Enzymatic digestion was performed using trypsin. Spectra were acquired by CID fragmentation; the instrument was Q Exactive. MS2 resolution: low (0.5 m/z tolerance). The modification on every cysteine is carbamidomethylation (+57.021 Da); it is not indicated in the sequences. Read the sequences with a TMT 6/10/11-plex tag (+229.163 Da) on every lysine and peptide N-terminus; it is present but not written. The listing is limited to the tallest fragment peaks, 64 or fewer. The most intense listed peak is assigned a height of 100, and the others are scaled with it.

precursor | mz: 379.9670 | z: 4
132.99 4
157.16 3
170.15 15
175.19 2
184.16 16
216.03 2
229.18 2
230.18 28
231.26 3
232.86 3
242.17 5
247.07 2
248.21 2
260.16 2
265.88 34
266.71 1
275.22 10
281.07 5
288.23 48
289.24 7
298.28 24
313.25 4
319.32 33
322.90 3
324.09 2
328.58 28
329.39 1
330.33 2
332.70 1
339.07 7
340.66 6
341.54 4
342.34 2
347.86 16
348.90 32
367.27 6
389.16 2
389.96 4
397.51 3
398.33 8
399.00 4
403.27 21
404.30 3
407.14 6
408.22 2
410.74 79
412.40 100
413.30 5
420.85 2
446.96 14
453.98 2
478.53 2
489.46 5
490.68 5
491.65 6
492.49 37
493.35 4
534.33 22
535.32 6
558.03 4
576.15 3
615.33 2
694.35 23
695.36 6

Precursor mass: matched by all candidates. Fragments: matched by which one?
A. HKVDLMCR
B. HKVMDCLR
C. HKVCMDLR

Answer: C
b and y ions matched to peaks: 11 for A, 15 for B and 18 for C.

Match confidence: 99%
What each peak is:
175.19: y1+
288.23: y2+
403.27: y3+
534.33: y4+
694.35: y5+
347.86: y5++
367.27: b1+
184.16: b1++
412.40: b3++
492.49: b4++
328.58: b4+++
558.03: b5++
410.74: b6+++
157.16: y1-H2O+
404.30: y3+ 13C
535.32: y4+ 13C
695.36: y5+ 13C